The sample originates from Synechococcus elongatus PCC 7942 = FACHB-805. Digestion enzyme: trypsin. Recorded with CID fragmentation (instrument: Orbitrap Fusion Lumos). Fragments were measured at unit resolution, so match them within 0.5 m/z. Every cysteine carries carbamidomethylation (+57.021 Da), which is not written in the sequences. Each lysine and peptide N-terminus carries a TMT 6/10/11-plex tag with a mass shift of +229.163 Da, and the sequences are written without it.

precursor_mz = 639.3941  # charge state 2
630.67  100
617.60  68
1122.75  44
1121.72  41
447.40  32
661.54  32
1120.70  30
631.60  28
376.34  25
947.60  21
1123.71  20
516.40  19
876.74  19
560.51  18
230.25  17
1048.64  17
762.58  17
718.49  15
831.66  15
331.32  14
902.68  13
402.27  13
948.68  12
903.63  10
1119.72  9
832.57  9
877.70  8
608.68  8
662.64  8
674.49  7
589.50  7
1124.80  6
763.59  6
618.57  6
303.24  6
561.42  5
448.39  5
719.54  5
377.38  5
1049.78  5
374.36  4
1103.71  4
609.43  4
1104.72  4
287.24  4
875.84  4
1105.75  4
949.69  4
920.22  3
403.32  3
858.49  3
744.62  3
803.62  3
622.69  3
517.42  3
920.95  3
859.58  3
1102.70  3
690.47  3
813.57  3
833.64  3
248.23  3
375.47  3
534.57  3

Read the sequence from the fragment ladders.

The precursor m/z of 639.3941 at charge 2+ translates to a neutral mass of 1276.774 Da.

We read the y series from the C-terminus, starting from water plus a proton (19.018):
y1 376.34: +357.32 = K(+229.16)
y2 447.40: +71.06 = A
y3 560.51: +113.11 = L/I
y4 661.54: +101.03 = T
y5 762.58: +101.04 = T
y6 876.74: +114.16 = N
y7 947.60: +70.86 = A
Spacing between the final y ion and MH+: 330.18 = T with the terminal +229.16

b-ion series, N-terminus onward, starting at 1.007 (a proton):
b1 331.32: +330.31 = T with the terminal +229.16
b2 402.27: +70.95 = A
b3 516.40: +114.13 = N
b4 617.60: +101.20 = T
b5 718.49: +100.89 = T
b6 831.66: +113.17 = L/I
b7 902.68: +71.02 = A
Between the last b ion and the whole peptide (MH+ - H2O): 357.09 = K(+229.16)

TANTTLAK matches; calculated mass 1276.776 Da. These steps cannot tell L from I.

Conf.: 99%
Explained peaks:
y1: 376.34
y2: 447.40
y3: 560.51
y4: 661.54
y5: 762.58
y6: 876.74
y7: 947.60
b1: 331.32
b2: 402.27
b3: 516.40
b4: 617.60
b5: 718.49
b6: 831.66
b7: 902.68
y5-H2O: 744.62
b6-H2O: 813.57
a1: 303.24
a2: 374.36
a4: 589.50
a5: 690.47
a6: 803.62
prec-H2O^2: 630.67
y1+i: 377.38
b2+i: 403.32
y2+i: 448.39
b3+i: 517.42
y3+i: 561.42
b4+i: 618.57
y4+i: 662.64
b5+i: 719.54
y5+i: 763.59
b6+i: 832.57
y6+i: 877.70
y7+i: 948.68